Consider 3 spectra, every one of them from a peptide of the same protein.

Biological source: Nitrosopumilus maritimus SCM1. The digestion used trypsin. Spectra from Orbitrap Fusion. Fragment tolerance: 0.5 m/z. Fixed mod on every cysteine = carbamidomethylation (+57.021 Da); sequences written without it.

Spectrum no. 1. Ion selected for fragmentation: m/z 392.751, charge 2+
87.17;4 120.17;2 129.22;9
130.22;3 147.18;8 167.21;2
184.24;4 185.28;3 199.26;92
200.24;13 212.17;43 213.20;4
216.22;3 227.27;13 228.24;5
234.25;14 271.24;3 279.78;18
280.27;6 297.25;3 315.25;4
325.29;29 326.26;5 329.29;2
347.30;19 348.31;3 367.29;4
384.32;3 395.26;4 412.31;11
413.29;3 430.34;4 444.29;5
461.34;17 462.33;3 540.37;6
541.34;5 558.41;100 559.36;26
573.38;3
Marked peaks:
mz,ion
147.18,y1 +K
234.25,y2 +S
347.30,y3 +L
461.34,y4 +N
558.41,y5 +P
279.78,y5^2
227.27,b2 +LI
129.22,y1-H2O
216.22,y2-H2O
329.29,y3-H2O
444.29,y4-NH3
540.37,y5-H2O
199.26,a2
462.33,y4 iso1
559.36,y5 iso1
Peptide: LIPNLSK
Confidence: 0.99

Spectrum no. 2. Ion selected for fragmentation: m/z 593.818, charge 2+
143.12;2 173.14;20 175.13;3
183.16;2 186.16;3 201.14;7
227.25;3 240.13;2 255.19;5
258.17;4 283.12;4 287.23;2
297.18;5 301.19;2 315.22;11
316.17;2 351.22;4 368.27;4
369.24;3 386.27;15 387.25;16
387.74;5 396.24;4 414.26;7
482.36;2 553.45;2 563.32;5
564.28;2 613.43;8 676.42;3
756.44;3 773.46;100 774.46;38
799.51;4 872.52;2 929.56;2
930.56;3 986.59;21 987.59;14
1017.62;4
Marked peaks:
mz,ion
175.13,y1 +R
563.32,y5
676.42,y6 +L
773.46,y7 +P
387.25,y7^2
872.52,y8 +V
929.56,y9 +G
986.59,y10 +G
201.14,b2 +SL
258.17,b3 +G
315.22,b4 +G
414.26,b5 +V
756.44,y7-NH3
183.16,b2-H2O
240.13,b3-H2O
297.18,b4-H2O
396.24,b5-H2O
173.14,a2
386.27,a5
564.28,y5 iso1
774.46,y7 iso1
987.59,y10 iso1
Peptide: SLGGVPLGAMER
Confidence: 0.99

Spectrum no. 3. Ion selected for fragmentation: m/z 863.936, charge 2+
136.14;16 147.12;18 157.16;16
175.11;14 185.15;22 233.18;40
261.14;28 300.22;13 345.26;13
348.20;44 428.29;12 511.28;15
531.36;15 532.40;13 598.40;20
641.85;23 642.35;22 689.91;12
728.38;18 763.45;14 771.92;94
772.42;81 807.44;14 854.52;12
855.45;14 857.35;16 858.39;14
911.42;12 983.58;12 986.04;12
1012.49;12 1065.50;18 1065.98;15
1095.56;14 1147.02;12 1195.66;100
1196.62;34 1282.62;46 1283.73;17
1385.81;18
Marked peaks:
mz,ion
147.12,y1 +K
345.26,y3 +VV
531.36,y4 +W
854.52,y6 +WH
983.58,y7 +E
1195.66,y9 +PD
598.40,y9^2
1282.62,y10 +S
641.85,y10^2
771.92,y12^2 +PY
807.44,y13^2 +A
185.15,b2 +LA
157.16,a2
136.14,imm. Y
1283.73,y10 iso1
Peptide: LAPYSPDEWHWVVK
Confidence: 0.99

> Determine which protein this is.
Radical SAM domain protein (Nmar_1388, A9A3M2).

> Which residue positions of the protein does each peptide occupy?
LIPNLSK (374-380), LAPYSPDEWHWVVK (412-425), SLGGVPLGAMER (542-553).

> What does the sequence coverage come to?
33 of 574 residues; coverage 6%.